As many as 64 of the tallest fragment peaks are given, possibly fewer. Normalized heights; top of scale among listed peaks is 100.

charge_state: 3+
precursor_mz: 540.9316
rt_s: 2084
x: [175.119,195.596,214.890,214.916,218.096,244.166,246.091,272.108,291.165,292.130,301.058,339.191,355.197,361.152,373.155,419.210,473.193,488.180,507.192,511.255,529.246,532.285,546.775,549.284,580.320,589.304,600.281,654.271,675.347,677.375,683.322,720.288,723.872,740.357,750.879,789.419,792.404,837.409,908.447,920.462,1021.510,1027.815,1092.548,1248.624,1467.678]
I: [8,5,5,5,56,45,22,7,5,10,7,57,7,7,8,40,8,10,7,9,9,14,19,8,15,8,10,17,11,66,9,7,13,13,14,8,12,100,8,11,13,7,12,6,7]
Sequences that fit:
1) C(pam)PTGVATQDPNYRK (90%)
Chemical formula: C68H109N21O23S
Calculated mass: 1619.7726 Da
Intensity explained: 40%
Protein's organism: Aquifex aeolicus
Precursor neutral mass: 1619.773 Da
Order taken from the database: G4-V5, N11-K14
Assigned peaks: 272.11: b2; 339.19: y5^2; 355.20: int(PTGV); 373.16: b3; 511.26: y8^2; 529.25: b5; 546.78: y9^2; 580.32: y4; 600.28: b6; 675.35: y12^2; 677.38: y5; 683.32: b7-H2O; 723.87: y13^2; 792.40: y6; 920.46: y7; 1021.51: y8; 1092.55: y9; 1248.62: y11

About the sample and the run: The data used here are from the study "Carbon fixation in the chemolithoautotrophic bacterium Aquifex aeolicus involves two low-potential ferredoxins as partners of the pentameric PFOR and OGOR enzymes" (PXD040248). The analysed material came from Aquifex aeolicus. Recorded for this sample: strain: VF5; material: cells; medium: SME mineral medium with H2/CO2 and thiosulfate; time: late exponential phase; extract: soluble fraction. The proteins underwent trypsin digestion. Measured on Q Exactive (HCD).